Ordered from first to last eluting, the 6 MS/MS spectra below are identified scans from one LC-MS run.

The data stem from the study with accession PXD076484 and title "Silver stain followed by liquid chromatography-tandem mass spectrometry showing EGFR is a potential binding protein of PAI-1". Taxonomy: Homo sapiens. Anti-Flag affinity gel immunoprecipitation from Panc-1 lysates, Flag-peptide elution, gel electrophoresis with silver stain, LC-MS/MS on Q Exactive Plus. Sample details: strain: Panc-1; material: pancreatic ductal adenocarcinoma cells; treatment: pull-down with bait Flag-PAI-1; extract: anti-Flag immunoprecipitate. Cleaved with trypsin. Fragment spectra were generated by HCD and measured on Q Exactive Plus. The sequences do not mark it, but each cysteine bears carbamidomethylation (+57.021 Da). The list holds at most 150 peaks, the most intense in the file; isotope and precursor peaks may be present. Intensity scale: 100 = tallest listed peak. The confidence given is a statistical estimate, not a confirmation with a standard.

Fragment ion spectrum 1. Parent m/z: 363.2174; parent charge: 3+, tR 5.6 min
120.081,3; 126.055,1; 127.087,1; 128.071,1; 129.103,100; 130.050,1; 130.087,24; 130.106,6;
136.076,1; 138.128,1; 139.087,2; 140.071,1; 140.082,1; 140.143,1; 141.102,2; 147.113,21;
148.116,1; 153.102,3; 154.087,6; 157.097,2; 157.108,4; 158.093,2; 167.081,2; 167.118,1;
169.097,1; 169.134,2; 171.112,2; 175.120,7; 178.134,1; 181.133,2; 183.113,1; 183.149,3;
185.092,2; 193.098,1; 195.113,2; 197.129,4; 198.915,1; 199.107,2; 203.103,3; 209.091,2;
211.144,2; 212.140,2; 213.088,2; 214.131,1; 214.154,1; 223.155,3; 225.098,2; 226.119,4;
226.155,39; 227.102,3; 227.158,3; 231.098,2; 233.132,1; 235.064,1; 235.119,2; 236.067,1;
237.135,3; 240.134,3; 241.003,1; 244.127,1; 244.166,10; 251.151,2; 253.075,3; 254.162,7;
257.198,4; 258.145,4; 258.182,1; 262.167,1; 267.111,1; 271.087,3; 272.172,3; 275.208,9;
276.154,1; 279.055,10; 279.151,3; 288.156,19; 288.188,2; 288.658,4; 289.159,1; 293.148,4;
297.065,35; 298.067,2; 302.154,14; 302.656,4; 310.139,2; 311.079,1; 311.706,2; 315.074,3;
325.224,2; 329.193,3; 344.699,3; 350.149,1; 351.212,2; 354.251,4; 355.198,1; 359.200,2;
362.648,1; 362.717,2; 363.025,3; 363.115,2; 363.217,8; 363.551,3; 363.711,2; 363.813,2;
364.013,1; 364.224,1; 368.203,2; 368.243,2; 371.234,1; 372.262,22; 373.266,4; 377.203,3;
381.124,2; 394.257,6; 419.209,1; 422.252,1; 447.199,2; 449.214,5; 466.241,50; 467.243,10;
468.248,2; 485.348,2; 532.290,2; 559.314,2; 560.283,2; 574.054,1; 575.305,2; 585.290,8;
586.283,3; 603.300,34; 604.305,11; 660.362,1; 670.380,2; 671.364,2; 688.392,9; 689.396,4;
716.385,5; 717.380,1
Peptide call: RPPDHIPKK, 99%
Fragment annotation:
y1-H2O	129.103
y1-NH3	130.087
y1-H2O iso1	130.106
y1	147.113
y1 iso1	148.116
b2-NH3	237.135
b2	254.162
y2-H2O	257.198
y2-NH3	258.182
y2	275.208
b5-H2O++	293.148
b5++	302.154
b5++ iso1	302.656
int. PPD	310.139
y5++	311.706
int. PDH	350.149
b3	351.212
y3-H2O	354.251
precursor+++	363.217
precursor+++ iso1	363.551
y3	372.262
y3 iso1	373.266
int. PPDH	447.199
b4-NH3	449.214
b4	466.241
b4 iso1	467.243
b4 iso2	468.248
y4	485.348
int. PPDHI	560.283
a5	575.305
b5-H2O	585.290
b5	603.300
b5 iso1	604.305
a6	688.392
a6 iso1	689.396
b6	716.385

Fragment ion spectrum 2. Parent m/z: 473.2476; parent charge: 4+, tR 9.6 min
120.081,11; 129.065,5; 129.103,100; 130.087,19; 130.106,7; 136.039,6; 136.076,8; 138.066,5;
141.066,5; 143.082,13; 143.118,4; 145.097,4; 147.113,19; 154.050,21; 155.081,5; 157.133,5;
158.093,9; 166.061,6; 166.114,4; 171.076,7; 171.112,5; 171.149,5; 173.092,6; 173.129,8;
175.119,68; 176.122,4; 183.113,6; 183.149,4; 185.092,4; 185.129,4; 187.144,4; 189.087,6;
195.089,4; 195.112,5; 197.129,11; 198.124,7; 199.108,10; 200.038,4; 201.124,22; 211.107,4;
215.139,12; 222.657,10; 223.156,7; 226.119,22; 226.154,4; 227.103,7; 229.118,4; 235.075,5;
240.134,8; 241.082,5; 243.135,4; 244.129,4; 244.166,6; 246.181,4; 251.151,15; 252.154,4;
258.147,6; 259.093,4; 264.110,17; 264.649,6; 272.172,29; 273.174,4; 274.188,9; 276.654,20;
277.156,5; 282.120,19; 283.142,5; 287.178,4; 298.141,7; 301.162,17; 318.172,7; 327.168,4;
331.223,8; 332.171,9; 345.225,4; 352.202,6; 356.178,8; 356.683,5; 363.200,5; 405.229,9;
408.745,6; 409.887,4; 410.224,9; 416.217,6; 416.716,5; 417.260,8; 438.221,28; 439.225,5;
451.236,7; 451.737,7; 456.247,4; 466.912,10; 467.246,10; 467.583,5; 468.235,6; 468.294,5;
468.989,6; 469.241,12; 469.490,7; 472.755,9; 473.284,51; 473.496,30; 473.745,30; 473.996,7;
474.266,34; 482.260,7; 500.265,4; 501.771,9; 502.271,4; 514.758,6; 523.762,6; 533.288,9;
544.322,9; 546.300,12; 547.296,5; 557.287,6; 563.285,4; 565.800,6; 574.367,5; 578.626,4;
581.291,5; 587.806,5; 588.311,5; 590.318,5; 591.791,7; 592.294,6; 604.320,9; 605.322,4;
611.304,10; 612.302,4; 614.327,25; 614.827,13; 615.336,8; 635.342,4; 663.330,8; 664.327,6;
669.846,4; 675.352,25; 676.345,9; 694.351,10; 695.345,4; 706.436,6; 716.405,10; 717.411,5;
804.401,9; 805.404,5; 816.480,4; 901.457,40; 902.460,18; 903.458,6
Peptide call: GSRHPQPQGLEVTGDRR, 99%
Fragment annotation:
y1-NH3	158.093
y2++	166.114
y1	175.119
y1 iso1	176.122
int. VTG-H2O	240.134
y4-H2O++	243.135
int. VTG	258.147
int. PQG	283.142
b3	301.162
y2	331.223
b6++	332.171
y11+++	409.887
a4	410.224
b4	438.221
b4 iso1	439.225
precursor-NH3++++	468.989
precursor-NH3++++ iso1	469.241
precursor-NH3++++ iso2	469.490
y9++	501.771
y9++ iso1	502.271
y10-NH3++	557.287
y10++	565.800
y5	604.320
y5 iso1	605.322
y11++	614.327
y11++ iso1	614.827
a6	635.342
b6	663.330
b6 iso1	664.327
y12-NH3++	669.846

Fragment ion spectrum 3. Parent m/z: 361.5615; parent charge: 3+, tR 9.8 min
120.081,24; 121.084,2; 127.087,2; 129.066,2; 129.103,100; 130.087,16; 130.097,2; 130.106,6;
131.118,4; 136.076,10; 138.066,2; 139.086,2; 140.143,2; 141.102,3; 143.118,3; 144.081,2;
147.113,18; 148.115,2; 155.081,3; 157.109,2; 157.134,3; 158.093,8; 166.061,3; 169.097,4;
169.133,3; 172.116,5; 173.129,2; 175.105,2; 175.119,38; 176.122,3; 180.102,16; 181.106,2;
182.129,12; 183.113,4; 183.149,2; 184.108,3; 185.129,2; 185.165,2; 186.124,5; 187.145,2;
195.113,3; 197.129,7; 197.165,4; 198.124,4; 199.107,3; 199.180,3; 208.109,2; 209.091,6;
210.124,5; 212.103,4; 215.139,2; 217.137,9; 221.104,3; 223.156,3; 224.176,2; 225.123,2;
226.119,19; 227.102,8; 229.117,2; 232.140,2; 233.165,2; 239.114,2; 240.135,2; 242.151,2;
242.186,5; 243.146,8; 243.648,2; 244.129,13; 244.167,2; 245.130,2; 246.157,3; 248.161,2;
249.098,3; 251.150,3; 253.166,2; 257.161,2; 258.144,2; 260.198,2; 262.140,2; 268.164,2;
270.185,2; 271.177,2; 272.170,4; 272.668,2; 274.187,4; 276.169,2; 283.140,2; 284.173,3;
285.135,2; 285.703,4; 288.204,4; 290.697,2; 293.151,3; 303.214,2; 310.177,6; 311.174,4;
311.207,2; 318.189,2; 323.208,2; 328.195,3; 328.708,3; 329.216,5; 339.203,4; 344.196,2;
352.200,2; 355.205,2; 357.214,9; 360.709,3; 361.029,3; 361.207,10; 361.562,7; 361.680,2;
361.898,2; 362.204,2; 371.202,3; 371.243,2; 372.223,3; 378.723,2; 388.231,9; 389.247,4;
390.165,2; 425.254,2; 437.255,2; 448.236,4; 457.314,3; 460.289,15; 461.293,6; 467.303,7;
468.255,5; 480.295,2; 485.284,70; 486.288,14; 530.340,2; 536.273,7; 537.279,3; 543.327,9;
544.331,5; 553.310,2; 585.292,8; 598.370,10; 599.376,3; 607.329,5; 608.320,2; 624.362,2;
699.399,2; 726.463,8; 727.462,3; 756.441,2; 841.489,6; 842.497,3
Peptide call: LKDKIPNVR, 98%
Fragment annotation:
y1-H2O	157.109
y1-NH3	158.093
y1	175.119
y1 iso1	176.122
b2-H2O	224.176
b2	242.186
y4++	243.146
y4++ iso1	243.648
y2-NH3	257.161
y2	274.187
b5-H2O++	290.697
int. PNV	311.174
a3	329.216
b3-H2O	339.203
b3	357.214
precursor+++	361.562
precursor+++ iso1	361.898
y3-NH3	371.202
int. KDK	372.223
y3	388.231
b4-H2O	467.303
y4-NH3	468.255
y4	485.284
y4 iso1	486.288
y5	598.370
y5 iso1	599.376
y6	726.463
y6 iso1	727.462
y7	841.489
y7 iso1	842.497

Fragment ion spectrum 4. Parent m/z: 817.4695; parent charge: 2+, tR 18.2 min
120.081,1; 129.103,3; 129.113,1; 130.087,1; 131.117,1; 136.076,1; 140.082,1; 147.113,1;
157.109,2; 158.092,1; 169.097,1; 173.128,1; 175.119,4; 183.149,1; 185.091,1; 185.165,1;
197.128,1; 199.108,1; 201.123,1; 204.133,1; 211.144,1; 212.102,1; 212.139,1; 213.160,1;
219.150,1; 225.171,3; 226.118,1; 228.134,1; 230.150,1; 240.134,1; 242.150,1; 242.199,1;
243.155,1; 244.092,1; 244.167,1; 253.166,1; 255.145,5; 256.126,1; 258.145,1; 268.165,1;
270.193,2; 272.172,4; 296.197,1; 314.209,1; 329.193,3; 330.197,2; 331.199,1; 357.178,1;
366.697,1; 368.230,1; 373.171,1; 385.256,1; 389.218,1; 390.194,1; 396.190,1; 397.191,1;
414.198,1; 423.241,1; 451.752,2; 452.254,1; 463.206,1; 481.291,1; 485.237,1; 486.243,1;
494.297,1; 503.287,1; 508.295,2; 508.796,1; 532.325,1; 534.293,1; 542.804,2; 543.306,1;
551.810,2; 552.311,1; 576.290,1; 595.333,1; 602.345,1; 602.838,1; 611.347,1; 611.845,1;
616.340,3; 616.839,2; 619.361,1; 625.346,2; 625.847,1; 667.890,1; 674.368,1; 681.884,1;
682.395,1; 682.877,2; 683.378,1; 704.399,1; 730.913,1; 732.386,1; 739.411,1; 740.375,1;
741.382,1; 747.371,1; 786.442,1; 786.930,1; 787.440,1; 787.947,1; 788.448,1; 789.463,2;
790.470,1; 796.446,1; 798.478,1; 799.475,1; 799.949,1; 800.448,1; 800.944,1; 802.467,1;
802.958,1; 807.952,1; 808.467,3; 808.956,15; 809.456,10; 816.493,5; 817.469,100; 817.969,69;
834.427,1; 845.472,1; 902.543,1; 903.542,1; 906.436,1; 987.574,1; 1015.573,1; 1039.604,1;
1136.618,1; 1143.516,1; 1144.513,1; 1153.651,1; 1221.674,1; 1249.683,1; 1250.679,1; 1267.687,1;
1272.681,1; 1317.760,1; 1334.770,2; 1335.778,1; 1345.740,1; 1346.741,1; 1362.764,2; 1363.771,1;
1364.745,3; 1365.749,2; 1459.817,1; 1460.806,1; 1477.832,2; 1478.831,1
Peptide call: RLPNNHIGISFIPR, 99%
Fragment annotation:
imm F	120.081
a1	129.113
y1-H2O	157.109
y1-NH3	158.092
int. IS-CO	173.128
y1	175.119
int. LP-CO	183.149
int. IS	201.123
int. LP	211.144
int. PN	212.102
int. GIS-H2O	240.134
a2	242.199
b2-NH3	253.166
y2-NH3	255.145
int. GIS	258.145
b2	270.193
y2	272.172
y3-NH3	368.230
y3	385.256
b7++	423.241
b8++	451.752
b8++ iso1	452.254
int. PNNH	463.206
b4	481.291
b9++	508.295
b9++ iso1	508.796
y4	532.325
b10-H2O++	542.804
b10-H2O++ iso1	543.306
b10++	551.810
b10++ iso1	552.311
int. PNNHI	576.290
b5	595.333
b11-H2O++	616.340
b11-H2O++ iso1	616.839
y5	619.361
b11++	625.346
b11++ iso1	625.847
y12-NH3++	674.368
b12++	681.884
y12++	682.877
y12++ iso1	683.378
a6	704.399
y13-NH3++	730.913
b6	732.386
y13++	739.411
y7	789.463
y7 iso1	790.470
precursor-H2O++	808.467
precursor-NH3++	808.956
precursor-NH3++ iso1	809.456
precursor++	817.469
precursor++ iso1	817.969
b7	845.472
y8	902.543
y8 iso1	903.542
b9	1015.573
y9	1039.604
y10-NH3	1136.618
y10	1153.651
b11	1249.683
b11 iso1	1250.679
y11	1267.687
a12	1334.770
a12 iso1	1335.778
b12-NH3	1345.740
b12-NH3 iso1	1346.741
b12	1362.764
b12 iso1	1363.771
y12	1364.745
y12 iso1	1365.749
b13	1459.817
y13-NH3	1460.806
y13	1477.832
y13 iso1	1478.831

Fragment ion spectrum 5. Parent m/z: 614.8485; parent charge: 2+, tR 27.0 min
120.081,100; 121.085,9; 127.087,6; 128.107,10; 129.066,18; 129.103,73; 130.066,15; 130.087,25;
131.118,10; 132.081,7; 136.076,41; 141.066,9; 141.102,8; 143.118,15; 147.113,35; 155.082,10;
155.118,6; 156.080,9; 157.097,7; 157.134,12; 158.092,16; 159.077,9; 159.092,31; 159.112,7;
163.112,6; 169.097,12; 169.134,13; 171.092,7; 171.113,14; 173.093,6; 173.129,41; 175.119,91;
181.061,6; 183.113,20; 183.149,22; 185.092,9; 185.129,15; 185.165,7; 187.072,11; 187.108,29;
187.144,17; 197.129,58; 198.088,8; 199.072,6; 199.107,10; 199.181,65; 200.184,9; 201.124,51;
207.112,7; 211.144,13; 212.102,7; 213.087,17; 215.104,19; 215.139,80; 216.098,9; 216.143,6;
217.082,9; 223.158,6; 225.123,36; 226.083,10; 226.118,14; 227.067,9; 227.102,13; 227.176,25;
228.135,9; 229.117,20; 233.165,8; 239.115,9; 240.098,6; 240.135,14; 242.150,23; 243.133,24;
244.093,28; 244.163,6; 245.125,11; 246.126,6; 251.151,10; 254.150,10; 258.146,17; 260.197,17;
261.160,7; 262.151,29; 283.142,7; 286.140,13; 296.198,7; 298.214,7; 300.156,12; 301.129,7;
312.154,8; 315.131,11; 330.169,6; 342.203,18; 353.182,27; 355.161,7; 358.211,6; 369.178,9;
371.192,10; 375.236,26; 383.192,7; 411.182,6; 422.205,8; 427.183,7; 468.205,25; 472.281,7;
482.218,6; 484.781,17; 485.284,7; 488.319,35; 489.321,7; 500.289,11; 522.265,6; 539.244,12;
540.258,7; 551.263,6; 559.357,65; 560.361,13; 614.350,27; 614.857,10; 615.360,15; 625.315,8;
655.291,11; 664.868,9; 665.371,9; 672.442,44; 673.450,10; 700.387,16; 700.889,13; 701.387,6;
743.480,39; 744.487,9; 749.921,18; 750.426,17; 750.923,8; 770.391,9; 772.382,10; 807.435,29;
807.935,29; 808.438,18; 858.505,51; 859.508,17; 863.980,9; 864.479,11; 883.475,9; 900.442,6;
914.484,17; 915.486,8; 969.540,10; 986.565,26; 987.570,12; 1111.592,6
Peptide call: ELQDALALISR, 99%
Fragment annotation:
y1-NH3	158.092
y1	175.119
a2	215.139
a2 iso1	216.143
b2-H2O	225.123
b2	243.133
y2-NH3	245.125
y2	262.151
int. LAL	298.214
int. DAL	300.156
int. QDA	315.131
b3-H2O	353.182
y3-NH3	358.211
b3	371.192
y3	375.236
b4-H2O	468.205
y9-H2O++	484.781
y9-H2O++ iso1	485.284
y4	488.319
y4 iso1	489.321
b5-H2O	539.244
y5	559.357
y5 iso1	560.361
y6	672.442
y6 iso1	673.450
y7	743.480
y7 iso1	744.487
y8	858.505
y8 iso1	859.508
y9-NH3	969.540
y9	986.565
y9 iso1	987.570

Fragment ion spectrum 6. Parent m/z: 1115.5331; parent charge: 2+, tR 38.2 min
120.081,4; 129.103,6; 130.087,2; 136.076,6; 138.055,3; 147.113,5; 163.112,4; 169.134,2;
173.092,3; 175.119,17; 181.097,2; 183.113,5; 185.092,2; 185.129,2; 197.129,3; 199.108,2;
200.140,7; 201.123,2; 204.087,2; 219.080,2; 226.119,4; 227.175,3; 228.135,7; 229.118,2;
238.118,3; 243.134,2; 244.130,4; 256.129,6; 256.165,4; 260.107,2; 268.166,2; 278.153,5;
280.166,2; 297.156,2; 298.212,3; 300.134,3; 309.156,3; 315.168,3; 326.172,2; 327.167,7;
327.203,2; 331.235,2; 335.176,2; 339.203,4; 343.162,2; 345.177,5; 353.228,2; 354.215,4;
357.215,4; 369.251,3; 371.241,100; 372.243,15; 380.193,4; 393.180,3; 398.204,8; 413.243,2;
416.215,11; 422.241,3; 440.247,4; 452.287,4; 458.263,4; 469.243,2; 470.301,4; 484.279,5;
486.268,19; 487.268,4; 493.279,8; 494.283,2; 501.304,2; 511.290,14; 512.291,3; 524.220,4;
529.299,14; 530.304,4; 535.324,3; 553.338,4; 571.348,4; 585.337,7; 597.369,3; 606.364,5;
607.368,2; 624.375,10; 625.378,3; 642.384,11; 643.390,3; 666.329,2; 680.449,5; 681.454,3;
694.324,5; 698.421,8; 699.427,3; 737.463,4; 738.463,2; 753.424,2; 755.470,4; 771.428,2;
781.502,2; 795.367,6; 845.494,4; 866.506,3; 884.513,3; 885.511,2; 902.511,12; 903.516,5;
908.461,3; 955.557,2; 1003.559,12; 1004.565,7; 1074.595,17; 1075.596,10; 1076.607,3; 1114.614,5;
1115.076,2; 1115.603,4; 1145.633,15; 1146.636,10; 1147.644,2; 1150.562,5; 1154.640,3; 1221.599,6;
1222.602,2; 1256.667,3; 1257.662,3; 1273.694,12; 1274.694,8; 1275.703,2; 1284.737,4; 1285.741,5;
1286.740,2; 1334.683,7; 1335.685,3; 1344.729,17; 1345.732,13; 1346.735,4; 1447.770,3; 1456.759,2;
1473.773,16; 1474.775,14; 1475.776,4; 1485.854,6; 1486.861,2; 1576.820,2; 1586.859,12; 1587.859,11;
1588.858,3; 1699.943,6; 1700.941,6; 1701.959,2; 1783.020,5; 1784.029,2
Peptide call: YSGSQMEILANQLTGLMDMK, 90%
Fragment annotation:
y1-H2O	129.103
y1-NH3	130.087
imm Y	136.076
y1	147.113
y2	278.153
y3	393.180
y4	524.220
y6	694.324
y8	908.461
y10	1150.562
y11	1221.599
y11 iso1	1222.602
y12	1334.683
y12 iso1	1335.685
y13	1447.770
y14	1576.820
Likely interfering peptide: ATTAALLLEAQAATGFLVDPVR, charge 2, m/z 1114.62; its peaks: b2 173.092, y1 175.119, b4 345.177, y3 371.241, b5 416.215, y4 486.268, b6 529.299, y5 585.337, b7 642.384, y6 698.421, b8 755.470, y7 845.494, b9 884.513, y8 902.511, y9 1003.559, y10 1074.595, y11 1145.633, b12 1154.640, y12 1273.694, y13 1344.729, y14 1473.773, y15 1586.859, y16 1699.943